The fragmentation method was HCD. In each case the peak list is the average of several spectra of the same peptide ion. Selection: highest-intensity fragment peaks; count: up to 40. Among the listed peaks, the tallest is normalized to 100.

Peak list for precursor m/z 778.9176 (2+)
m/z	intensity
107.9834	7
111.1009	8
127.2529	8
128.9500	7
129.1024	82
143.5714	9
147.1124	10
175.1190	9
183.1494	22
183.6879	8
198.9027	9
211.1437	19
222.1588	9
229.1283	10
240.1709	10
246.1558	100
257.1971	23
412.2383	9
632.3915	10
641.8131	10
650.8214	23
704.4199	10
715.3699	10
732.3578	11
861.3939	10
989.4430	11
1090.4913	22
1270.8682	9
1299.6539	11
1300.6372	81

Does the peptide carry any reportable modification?
Yes. What should be reported: deamidation on Q8.

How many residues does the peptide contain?
13 residues in total.

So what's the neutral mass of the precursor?
M = (m/z − 1.00728) × 2 = 1555.821 Da.

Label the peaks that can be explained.
175.1190 (y1 +R); 246.1558 (y2 +A); 732.3578 (y6); 861.3939 (y7 +E); 989.4430 (y8 +Q); 1090.4913 (y9 +T); 1300.6372 (y11 +PL); 650.8214 (y11++); 257.1971 (b2 +KK); 229.1283 (y2-NH3); 641.8131 (y11-H2O++); 240.1709 (b2-NH3); 183.1494 (int. PL-CO); 211.1437 (int. PL)

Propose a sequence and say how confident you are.
KKPLTQEQ(+0.98)LEDAR
P(correct): 98%

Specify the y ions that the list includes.
y1, y2, y6, y7, y8, y9 and y11.

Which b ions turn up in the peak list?
b2.